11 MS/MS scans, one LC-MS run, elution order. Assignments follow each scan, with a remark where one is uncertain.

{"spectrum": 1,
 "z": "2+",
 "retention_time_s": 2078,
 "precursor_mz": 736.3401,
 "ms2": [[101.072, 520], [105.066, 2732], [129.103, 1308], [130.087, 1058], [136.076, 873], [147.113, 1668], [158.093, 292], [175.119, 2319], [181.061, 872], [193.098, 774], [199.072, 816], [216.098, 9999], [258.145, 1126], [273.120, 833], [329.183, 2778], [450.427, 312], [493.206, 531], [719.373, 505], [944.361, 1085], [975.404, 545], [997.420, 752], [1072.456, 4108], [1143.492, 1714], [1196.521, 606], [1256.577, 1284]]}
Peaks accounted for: 101.072 imm. Q, 129.103 y1-18, 130.087 y1-17, 136.076 imm. Y, 147.113 y1, 199.072 b2-17, 216.098 b2, 258.145 y2-18, 329.183 b3, 975.404 y8, 997.420 b9, 1072.456 y9, 1143.492 y10, 1196.521 b11, 1256.577 y11
Possible peptides:
- SQLAPYAEDAQEK with a sodium ion in place of a proton (+21.982 Da); the site is not settled | 90%

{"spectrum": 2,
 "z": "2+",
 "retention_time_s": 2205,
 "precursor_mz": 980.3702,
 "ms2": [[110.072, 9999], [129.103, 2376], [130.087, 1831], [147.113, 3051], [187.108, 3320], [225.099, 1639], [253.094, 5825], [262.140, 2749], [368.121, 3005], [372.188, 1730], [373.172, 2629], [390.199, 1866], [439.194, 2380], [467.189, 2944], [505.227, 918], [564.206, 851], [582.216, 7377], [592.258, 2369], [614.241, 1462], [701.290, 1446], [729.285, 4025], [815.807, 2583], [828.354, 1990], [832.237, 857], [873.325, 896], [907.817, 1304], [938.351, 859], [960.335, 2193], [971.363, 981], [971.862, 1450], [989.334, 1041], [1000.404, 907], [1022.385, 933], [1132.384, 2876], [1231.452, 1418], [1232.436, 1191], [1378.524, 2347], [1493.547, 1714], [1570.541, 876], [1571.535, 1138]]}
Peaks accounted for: 110.072 imm. H, 129.103 y1-18, 130.087 y1-17, 147.113 y1, 187.108 a2, 225.099 int(DH-28), 253.094 int(DH), 262.140 y2, 368.121 int(DHD), 372.188 y3-18, 373.172 y3-17, 390.199 y3, 439.194 a4, 467.189 b4, 505.227 y4, 564.206 b5-18, 582.216 b5, 592.258 y5, 701.290 a6, 729.285 b6, 815.807 y14^2, 828.354 b7, 873.325 y15^2, 938.351 y8, 971.363 prec-18^2, 971.862 prec-17^2, 1022.385 b9, 1132.384 y10, 1231.452 y11, 1378.524 y12, 1493.547 y13, 1570.541 b14, 1571.535 b14 13C
Possible peptides:
- DVDHDFVGDAC(+57.02)DSDQDK with a sodium ion in place of a proton (+21.982 Da) (unlocalised) | 90%

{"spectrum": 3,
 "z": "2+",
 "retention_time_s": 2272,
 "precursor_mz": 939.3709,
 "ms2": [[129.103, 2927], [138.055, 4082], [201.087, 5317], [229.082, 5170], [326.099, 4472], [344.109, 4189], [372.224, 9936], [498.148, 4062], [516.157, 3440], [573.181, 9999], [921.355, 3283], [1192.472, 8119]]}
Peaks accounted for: 129.103 y1-18, 201.087 a2, 229.082 b2, 326.099 b3-18, 344.109 b3, 372.224 y3, 498.148 b5-18, 516.157 b5, 573.181 b6, 921.355 y7, 1192.472 y10
Possible peptides:
- (+26.02)-DSDGDGIGDVC(+57.02)DNC(+57.02)PQK | 40%
- another sequence or form | 60%

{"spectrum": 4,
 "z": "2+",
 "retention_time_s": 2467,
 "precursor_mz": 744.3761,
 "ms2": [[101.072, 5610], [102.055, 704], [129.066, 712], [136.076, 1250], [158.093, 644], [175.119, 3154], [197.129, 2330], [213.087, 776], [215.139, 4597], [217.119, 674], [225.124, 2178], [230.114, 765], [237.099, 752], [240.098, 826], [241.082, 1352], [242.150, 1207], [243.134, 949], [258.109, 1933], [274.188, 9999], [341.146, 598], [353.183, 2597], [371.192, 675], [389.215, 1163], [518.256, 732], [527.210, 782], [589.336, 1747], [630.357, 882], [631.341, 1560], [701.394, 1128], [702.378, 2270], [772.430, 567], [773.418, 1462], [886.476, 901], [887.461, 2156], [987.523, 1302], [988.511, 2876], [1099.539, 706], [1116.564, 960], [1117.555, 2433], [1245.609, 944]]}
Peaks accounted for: 101.072 imm. Q, 102.055 a1, 158.093 y1-17, 175.119 y1, 215.139 a2, 225.124 b2-18, 230.114 int(QE-28), 240.098 int(QE-18), 242.150 int(LQ), 243.134 b2, 258.109 int(QE), 274.188 y2, 353.183 b3-18, 371.192 b3, 389.215 y3, 518.256 y4, 631.341 y5, 702.378 y6, 773.418 y7, 887.461 y8, 988.511 y9, 1099.539 b10, 1117.555 y10, 1245.609 y11
Possible peptides:
- ELQETNAALQ(+0.98)DVR | 95%
Backbone bonds with an ion: 11 of 12
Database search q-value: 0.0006

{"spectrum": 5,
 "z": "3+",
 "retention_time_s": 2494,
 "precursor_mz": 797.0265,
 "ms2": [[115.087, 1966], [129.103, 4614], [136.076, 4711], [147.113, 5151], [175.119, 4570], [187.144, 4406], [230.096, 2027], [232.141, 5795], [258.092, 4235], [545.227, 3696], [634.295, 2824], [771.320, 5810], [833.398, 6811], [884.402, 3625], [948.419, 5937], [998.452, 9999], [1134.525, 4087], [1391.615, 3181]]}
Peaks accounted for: 175.119 y1, 230.096 int(PC(+57.02)-28), 232.141 y2, 258.092 int(PC(+57.02)), 545.227 b4, 634.295 y5, 771.320 b6, 833.398 y7, 884.402 b7, 948.419 y8, 998.452 b8, 1134.525 y10, 1391.615 y12
Possible peptides:
- NC(+57.02)RNPELNPC(+57.02)SVN(+0.98)AQC(+57.02)IEGR | 98%
Backbone bonds with an ion: 10 of 19
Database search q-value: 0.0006

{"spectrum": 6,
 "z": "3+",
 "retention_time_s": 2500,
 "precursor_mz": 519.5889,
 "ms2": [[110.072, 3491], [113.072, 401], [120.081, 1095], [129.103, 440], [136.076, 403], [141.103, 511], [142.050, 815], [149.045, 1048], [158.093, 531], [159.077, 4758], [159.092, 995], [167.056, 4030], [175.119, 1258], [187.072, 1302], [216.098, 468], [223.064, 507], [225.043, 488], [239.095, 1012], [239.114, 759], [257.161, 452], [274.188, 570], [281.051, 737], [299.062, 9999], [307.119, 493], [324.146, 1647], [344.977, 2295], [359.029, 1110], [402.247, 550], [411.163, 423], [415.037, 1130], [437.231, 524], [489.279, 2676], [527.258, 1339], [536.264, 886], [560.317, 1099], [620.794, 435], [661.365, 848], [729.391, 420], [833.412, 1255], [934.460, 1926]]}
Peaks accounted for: 110.072 imm. H, 158.093 y1-17, 159.077 a2, 159.092 imm. W, 175.119 y1, 187.072 b2, 216.098 int(SQ), 239.114 int(HT), 257.161 y2-17, 274.188 y2, 324.146 int(WH), 402.247 y3, 411.163 int(HTGD), 437.231 int(LWH), 489.279 y4, 527.258 y10-18^2, 536.264 y10^2, 560.317 y5, 620.794 y11-17^2, 661.365 y6, 833.412 y8, 934.460 y9
Possible peptides:
- N(+0.98)ALWHTGDTASQVR | 98%
Backbone bonds with an ion: 10 of 13
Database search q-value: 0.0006

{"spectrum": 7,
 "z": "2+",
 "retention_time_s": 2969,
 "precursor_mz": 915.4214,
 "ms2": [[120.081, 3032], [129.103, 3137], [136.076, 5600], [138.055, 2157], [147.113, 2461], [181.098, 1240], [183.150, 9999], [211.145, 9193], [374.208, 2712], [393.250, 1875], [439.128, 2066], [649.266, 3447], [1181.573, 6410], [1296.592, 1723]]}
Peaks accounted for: 120.081 imm. F, 129.103 y1-18, 136.076 imm. Y, 147.113 y1, 183.150 a2, 211.145 b2, 374.208 b3, 393.250 y3, 439.128 int(YC(+57.02)D), 649.266 b5, 1181.573 y11, 1296.592 y12
Possible peptides:
- PLYC(+57.02)DPESSETSAFVK | 90%
Backbone bonds with an ion: 6 of 15
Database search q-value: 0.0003

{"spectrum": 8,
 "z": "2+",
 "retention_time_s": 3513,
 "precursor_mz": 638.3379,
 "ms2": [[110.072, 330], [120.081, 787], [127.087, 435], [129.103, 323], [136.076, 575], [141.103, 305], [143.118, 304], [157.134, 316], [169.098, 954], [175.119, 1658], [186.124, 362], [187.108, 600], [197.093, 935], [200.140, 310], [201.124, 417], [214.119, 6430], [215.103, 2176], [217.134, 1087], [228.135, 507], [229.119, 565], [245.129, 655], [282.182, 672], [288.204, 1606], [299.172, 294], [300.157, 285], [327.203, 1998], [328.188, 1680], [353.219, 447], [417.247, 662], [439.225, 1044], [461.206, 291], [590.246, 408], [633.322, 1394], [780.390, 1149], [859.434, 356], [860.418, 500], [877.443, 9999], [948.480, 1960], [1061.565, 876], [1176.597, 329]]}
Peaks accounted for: 120.081 imm. F, 141.103 int(AP-28), 169.098 int(AP), 175.119 y1, 187.108 a2, 197.093 b2-18, 201.124 int(N(+0.98)L-28), 215.103 b2, 217.134 int(PF-28), 229.119 int(N(+0.98)L), 245.129 int(PF), 282.182 int(LAP), 288.204 y2, 300.157 int(N(+0.98)LA), 328.188 b3, 417.247 y3, 439.225 y7^2, 461.206 int(PFSE), 590.246 int(PFSEE), 633.322 y5, 780.390 y6, 860.418 y7-17, 877.443 y7, 948.480 y8, 1061.565 y9, 1176.597 y10
Possible peptides:
- VN(+0.98)LAPFSEELR | 60%
- VNLAPFSEELR as its M+1 isotope | 40%
The 1 Da shift has two readings: isotope or deamidation.

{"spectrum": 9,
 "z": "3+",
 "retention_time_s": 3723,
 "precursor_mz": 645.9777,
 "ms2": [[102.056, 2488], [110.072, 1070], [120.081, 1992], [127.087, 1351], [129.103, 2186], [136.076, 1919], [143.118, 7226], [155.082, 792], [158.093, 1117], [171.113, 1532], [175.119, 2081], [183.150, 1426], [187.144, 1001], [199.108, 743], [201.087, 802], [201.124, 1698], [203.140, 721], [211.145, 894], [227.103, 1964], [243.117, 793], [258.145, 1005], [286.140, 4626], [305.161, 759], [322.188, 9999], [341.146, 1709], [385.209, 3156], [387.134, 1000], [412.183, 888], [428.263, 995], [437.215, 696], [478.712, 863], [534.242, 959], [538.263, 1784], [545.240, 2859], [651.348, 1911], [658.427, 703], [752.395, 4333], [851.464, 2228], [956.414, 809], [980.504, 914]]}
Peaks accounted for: 102.056 imm. E, 120.081 imm. F, 143.118 a1, 158.093 y1-17, 171.113 b1, 175.119 y1, 199.108 int(PE-28), 201.087 int(AE), 201.124 int(VT), 227.103 int(PE), 258.145 a2, 286.140 b2, 305.161 y2-17, 322.188 y2, 341.146 int(PEN), 385.209 b3, 387.134 int(C(+57.02)PE), 412.183 int(PENA), 437.215 y3, 538.263 y4, 545.240 b4, 651.348 y5, 752.395 y6, 851.464 y7, 956.414 b8, 980.504 y8
Possible peptides:
- (+57.02)-IDVC(+57.02)PENAEVTLTDFR | 90%
Backbone bonds with an ion: 12 of 15
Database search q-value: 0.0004

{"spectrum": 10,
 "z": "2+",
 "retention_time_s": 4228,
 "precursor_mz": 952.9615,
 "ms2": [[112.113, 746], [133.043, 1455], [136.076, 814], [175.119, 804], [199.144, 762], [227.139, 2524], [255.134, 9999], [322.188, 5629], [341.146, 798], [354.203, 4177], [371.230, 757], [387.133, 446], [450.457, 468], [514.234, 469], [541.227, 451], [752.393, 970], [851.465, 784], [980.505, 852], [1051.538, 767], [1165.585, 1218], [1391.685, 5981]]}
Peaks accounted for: 112.113 a1, 133.043 imm. C(cam), 175.119 y1, 227.139 a2, 255.134 b2, 322.188 y2, 341.146 int(PEN), 354.203 b3, 387.133 int(C(+57.02)PE), 514.234 b4, 541.227 int(PENAE), 752.393 y6, 851.465 y7, 980.505 y8, 1051.538 y9, 1165.585 y10, 1391.685 y12
Possible peptides:
- (+26.02)-IDVC(+57.02)PENAEVTLTDFR | 90%
Backbone bonds with an ion: 10 of 15
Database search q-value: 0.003

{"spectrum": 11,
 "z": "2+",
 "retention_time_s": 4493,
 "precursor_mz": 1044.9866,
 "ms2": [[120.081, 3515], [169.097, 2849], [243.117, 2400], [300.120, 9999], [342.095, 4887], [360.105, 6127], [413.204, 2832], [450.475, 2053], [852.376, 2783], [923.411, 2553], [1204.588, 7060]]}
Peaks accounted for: 120.081 imm. F, 169.097 int(PA), 300.120 int(PSD), 342.095 b3-18, 360.105 b3, 413.204 int(DLPS), 852.376 y7, 923.411 y8, 1204.588 y11
Possible peptides:
- EDDLPSDLPALAADFAE(+57.02)DK | 15%
- EDDLPSDLPALAADFAED(+57.02)K | 10%
- EDDLPSDLPALAAD(+57.02)FAEDK | 10%
- another sequence or form | 65%
The doubt is over which residue is modified.

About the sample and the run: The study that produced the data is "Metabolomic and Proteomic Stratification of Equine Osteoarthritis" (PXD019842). Organism: Equus caballus. The sample was digested using trypsin. Source instrument: Q Exactive.